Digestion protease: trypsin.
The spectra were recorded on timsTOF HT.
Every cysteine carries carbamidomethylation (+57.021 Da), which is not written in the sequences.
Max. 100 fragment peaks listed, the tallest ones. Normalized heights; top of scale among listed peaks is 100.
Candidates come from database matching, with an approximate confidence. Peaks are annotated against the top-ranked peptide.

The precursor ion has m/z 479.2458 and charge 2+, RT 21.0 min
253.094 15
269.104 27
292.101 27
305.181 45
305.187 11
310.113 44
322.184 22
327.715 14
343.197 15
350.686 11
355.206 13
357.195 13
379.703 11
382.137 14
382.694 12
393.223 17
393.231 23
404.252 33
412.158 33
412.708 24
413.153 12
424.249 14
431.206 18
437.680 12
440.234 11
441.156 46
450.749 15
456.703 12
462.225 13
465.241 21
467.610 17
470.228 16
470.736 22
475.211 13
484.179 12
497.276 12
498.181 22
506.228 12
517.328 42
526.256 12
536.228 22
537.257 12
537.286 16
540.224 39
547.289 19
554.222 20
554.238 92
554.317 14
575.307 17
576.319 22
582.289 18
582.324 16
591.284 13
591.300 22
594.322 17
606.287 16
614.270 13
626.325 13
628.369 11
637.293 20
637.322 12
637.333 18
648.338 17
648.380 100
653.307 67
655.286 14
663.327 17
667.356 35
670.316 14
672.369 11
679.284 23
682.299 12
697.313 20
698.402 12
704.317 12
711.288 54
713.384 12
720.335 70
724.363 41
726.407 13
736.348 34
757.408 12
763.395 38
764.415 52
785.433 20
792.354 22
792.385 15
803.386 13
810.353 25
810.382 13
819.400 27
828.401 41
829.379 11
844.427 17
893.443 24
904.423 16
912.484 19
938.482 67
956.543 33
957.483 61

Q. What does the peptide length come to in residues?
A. The peptide is 9 residues long.

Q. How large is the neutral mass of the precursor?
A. 956.477 Da [(m/z − 1.00728) × 2].

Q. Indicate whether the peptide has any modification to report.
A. No, none to report.

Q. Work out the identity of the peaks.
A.
305.18	y3
404.25	y4
517.33	y5
648.38	y6
785.43	y7
393.22	y7^2+
310.11	b3
441.16	b4
554.24	b5
653.31	b6
292.10	b3-H2O
536.23	b5-H2O
736.35	b7-H2O
470.74	prec-NH3^2+
957.48	prec

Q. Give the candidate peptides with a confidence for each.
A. GDHMLVTGK
Chance of being right: 99%
Lower-ranked matches: -

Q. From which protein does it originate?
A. Glutamine cyclotransferase (D1631_09080, A0A3M7TEY0), residues 321 to 329; number of other genes with the same peptide: 1.

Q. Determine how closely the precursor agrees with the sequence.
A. The calculated value is m/z 479.2448, and the resulting error is +2.2 ppm.

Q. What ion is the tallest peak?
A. Ion y6 is the peak at m/z 648.380: the last 6 residues (MLVTGK), charge 1+.